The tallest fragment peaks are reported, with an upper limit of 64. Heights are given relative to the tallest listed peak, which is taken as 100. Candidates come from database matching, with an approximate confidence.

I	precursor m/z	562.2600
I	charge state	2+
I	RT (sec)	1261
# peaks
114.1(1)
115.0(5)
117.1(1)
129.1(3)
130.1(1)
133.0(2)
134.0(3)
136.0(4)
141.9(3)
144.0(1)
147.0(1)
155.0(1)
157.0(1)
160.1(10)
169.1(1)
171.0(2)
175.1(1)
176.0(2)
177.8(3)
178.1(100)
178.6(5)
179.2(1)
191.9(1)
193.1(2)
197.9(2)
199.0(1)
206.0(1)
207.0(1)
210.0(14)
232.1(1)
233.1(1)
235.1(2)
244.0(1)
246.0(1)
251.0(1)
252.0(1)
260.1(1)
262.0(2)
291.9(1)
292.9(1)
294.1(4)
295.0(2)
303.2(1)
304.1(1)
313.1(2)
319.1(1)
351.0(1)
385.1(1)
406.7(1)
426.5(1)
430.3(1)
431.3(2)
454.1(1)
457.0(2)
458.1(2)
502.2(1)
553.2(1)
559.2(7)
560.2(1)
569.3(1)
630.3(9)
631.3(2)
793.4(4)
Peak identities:
m/z 136.0: imm(Y)
m/z 559.2: y_6
m/z 560.2: y_6 13C
m/z 630.3: y_7
m/z 631.3: y_7 13C
Possible identities:
1. EGGSYAGAQAGR (90%)
PTMs: none; Chemical formula: C45H70N16O18; Matched intensity: 10%; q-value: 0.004; Peptide ends: one end was not made by the enzyme; Residues whose order the peaks leave open: E1-Y5, G7-R12

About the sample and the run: Proteins were subjected to digestion with trypsin. Fragmentation used: HCD. Fragment m/z values are accurate only to about 0.5.